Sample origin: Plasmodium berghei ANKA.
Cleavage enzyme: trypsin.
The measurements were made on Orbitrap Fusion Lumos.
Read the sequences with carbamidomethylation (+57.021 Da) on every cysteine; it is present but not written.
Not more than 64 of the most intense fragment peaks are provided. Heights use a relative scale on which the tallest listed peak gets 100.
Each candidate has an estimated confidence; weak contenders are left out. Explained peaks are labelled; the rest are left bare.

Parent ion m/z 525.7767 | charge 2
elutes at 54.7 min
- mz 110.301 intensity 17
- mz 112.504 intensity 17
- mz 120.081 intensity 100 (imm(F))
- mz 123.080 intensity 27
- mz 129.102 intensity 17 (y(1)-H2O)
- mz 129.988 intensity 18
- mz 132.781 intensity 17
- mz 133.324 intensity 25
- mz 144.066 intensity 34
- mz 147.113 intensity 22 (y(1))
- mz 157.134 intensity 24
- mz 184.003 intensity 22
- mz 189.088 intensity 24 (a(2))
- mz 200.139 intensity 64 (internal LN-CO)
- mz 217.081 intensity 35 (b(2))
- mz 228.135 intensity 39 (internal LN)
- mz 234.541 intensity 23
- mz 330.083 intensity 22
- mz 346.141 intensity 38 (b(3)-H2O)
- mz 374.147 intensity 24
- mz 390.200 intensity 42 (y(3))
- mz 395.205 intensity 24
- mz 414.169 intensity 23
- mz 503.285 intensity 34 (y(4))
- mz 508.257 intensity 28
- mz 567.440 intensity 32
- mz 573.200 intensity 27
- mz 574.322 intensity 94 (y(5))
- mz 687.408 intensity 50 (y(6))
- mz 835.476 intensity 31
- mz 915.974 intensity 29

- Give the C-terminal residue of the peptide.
  K, lysine.

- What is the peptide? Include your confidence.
  DTFLALNEK
Match probability: 99%

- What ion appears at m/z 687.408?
  That peak, m/z 687.408, is y(6): the last 6 residues (LALNEK), charge 1+.

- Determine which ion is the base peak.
  m/z 120.081 is identified as imm(F), representing the immonium ion of phenylalanine.

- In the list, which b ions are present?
  b2.

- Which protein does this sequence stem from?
  Dynein heavy chain, putative (PBANKA_0214000, A0A509ADV1), residues 116 to 124.